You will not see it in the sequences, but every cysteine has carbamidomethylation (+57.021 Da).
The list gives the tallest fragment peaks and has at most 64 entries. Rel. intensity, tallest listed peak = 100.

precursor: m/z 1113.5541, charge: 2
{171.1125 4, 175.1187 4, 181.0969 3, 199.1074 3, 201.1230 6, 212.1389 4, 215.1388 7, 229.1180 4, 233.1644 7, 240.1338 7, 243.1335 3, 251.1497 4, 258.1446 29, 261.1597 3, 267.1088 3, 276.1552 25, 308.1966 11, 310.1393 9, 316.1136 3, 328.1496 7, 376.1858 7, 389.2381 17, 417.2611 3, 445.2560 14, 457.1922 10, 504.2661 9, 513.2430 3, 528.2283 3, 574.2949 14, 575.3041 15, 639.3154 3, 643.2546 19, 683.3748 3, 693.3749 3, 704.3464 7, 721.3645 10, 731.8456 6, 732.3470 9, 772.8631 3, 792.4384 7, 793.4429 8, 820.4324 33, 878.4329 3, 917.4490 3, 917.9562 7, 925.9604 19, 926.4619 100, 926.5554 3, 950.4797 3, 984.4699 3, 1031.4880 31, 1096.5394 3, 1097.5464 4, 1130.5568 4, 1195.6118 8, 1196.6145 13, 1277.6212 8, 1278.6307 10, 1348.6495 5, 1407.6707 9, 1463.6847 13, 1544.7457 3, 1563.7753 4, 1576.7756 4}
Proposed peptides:
- FLDPPLHEFVPTEEADIEK: secure
Modifications: none
Molecular formula: C103H152N22O33
Mass error: +2.0 ppm
Bond coverage: 12 of 18
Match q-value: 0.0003
Observed mass: 2225.094 Da
What each peak is:
{171.1125 4 "?", 175.1187 4 "?", 181.0969 3 "?", 199.1074 3 "?", 201.1230 6 "?", 212.1389 4 "?", 215.1388 7 "?", 229.1180 4 "?", 233.1644 7 "a2", 240.1338 7 "?", 243.1335 3 "?", 251.1497 4 "?", 258.1446 29 "y2-H2O", 261.1597 3 "b2", 267.1088 3 "?", 276.1552 25 "y2", 308.1966 11 "int(PPL)", 310.1393 9 "int(DPP)", 316.1136 3 "int(EAD)", 328.1496 7 "int(PTE)", 376.1858 7 "b3", 389.2381 17 "y3", 417.2611 3 "?", 445.2560 14 "int(PPLH)", 457.1922 10 "int(PTEE)", 504.2661 9 "y4", 513.2430 3 "int(HEFV)", 528.2283 3 "int(PTEEA)", 574.2949 14 "int(PPLHE)", 575.3041 15 "y5", 639.3154 3 "y11(2+)", 643.2546 19 "int(PTEEAD)", 683.3748 3 "b6", 693.3749 3 "?", 704.3464 7 "y6", 721.3645 10 "int(PPLHEF)", 731.8456 6 "?", 732.3470 9 "?", 772.8631 3 "?", 792.4384 7 "a7", 793.4429 8 "?", 820.4324 33 "b7", 878.4329 3 "?", 917.4490 3 "y16-NH3(2+)", 917.9562 7 "?", 925.9604 19 "y16(2+)", 926.4619 100 "?", 926.5554 3 "?", 950.4797 3 "?", 984.4699 3 "?", 1031.4880 31 "y9", 1096.5394 3 "b9", 1097.5464 4 "b9 M+1", 1130.5568 4 "y10", 1195.6118 8 "b10", 1196.6145 13 "?", 1277.6212 8 "y11", 1278.6307 10 "y11 M+1", 1348.6495 5 "?", 1407.6707 9 "?", 1463.6847 13 "?", 1544.7457 3 "?", 1563.7753 4 "?", 1576.7756 4 "?"}

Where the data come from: Enzymatic digestion was performed using trypsin. Data were collected with HCD fragmentation on Q Exactive.